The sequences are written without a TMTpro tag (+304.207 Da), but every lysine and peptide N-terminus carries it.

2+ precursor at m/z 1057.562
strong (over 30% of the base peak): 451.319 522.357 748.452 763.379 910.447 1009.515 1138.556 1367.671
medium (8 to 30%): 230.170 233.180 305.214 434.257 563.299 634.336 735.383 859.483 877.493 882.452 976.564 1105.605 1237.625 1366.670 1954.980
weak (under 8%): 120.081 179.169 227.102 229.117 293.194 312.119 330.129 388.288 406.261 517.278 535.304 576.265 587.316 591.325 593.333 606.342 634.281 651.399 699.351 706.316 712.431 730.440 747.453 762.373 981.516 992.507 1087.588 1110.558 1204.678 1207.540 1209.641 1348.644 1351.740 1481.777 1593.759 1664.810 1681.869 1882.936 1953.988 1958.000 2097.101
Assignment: EEAEFVEVEPEAK 99%
Mods: only the fixed ones
Elemental formula: C82[13C]14H150N16[15N]4O32
Share of listed intensity explained: 78%
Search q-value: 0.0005
Protein: Sorting and assembly machinery component 50 homolog (Samm50, Q8BGH2)
Position in protein: 24-36
Precursor neutral mass: 2113.109 Da
Cleavage: one end was not made by the enzyme
Residues whose order the peaks leave open: none
Explained peaks: y(1) (451.319), y(2) (522.357), y(3) (651.399), y(4) (748.452), y(5) (877.493), y(6) (976.564), y(7) (1105.605), y(8) (1204.678), y(9) (1351.740), b(1) (434.257), b(2) (563.299), b(3) (634.336), b(4) (763.379), b(5) (910.447), b(6) (1009.515), b(7) (1138.556), b(8) (1237.625), b(9) (1366.670), y(4)-H2O (730.440), y(5)-H2O (859.483), y(7)-H2O (1087.588), a(1) (406.261), a(2) (535.304), a(3) (606.342), a(4) (735.383), a(5) (882.452), a(6) (981.516), a(7) (1110.558), int. EP (227.102), int. VE (229.117), int. EAE-H2O (312.119), int. EAE (330.129), imm(F) (120.081), cleaved tag (305.214)

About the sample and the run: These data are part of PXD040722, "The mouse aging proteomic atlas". The origin of the sample is Mus musculus. Recorded for this sample: strain: C57BL/6J; genotype: wild type; mixed in run: ages 6, 15, 24 and 30 months. The peptides come from proteins digested with trypsin. The instrument in this experiment was Orbitrap Fusion Lumos.